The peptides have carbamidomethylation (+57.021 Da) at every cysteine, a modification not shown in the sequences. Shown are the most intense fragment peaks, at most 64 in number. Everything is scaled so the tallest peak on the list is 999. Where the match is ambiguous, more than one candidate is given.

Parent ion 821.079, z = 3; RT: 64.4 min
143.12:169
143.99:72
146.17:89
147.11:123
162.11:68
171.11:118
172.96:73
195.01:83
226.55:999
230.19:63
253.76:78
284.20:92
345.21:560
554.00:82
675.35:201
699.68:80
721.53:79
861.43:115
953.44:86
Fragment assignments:
| m/z | ion |
|---|---|
| 147.11 | y1 +K |
| 345.21 | y3 +PT |
| 675.35 | y6 +GCI |
| 861.43 | y7 +W |
| 171.11 | b2 +VA |
| 284.20 | b3 +L |
| 143.12 | a2 |
Candidate: VALIEKENLGGTCTNWGCIPTK - high, 90%
Modifications: only the fixed ones | Calculated monoisotopic mass: 2460.2141 Da | Share of listed intensity explained: 43% | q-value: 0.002 | Protein match: Dihydrolipoyl dehydrogenase (SAMN02745226_00023, A0A1M7RQX1) | Residues: 28-49 | Protein's organism: Fervidobacterium gondwanense | Stretches of unproven order: V1-A2, I4-N15, G17-I19, P20-T21

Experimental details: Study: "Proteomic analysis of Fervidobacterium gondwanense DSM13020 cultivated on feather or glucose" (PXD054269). Taxonomy: Fervidobacterium gondwanense DSM 13020. The sample: strain: DSM 13020; genome: CP126501. Enzyme: trypsin. These spectra were measured on Orbitrap Exploris 480.